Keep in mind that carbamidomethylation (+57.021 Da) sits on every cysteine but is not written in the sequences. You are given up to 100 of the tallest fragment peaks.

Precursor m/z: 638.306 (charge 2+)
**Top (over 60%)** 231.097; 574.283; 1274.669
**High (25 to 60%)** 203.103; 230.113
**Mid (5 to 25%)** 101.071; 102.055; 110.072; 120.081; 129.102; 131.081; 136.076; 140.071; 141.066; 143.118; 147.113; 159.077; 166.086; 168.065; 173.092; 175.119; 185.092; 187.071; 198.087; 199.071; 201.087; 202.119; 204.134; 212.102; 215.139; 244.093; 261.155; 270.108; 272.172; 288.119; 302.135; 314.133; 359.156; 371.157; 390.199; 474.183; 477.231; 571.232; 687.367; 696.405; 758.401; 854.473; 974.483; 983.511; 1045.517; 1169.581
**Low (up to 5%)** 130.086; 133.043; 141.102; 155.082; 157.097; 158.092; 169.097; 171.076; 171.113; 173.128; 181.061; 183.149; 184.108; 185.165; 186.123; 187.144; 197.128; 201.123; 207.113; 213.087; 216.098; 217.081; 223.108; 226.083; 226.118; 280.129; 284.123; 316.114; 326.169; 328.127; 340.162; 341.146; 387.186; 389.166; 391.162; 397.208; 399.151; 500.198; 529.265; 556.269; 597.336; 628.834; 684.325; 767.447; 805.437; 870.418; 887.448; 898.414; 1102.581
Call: ETDVGSALPDSGK
Match probability: 50%
Alternative assignments: ETDVGSLAPDSGK - 35%
Neutral mass: 1274.597 Da
What each peak is under the best match: {"102.06": "a1", "129.10": "y1-H2O", "130.09": "y1-NH3", "147.11": "y1", "186.12": "y2-H2O", "203.10": "a2", "204.13": "y2", "213.09": "b2-H2O", "231.10": "b2", "389.17": "y4-NH3", "571.23": "b6-H2O", "687.37": "y7", "870.42": "b9", "1045.52": "y11"}

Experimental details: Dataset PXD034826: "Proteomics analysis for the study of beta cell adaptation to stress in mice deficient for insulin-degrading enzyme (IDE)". The material is from Mus musculus. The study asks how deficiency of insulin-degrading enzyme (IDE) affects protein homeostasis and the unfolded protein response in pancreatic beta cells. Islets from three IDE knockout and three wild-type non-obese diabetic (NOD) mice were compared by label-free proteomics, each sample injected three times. Experimental condition: strain: NOD; material: pancreatic islets. The peptides result from digestion with trypsin. Tandem mass spectra were obtained on timsTOF. The software merged each recognised isotope cluster into one peak at charge 1.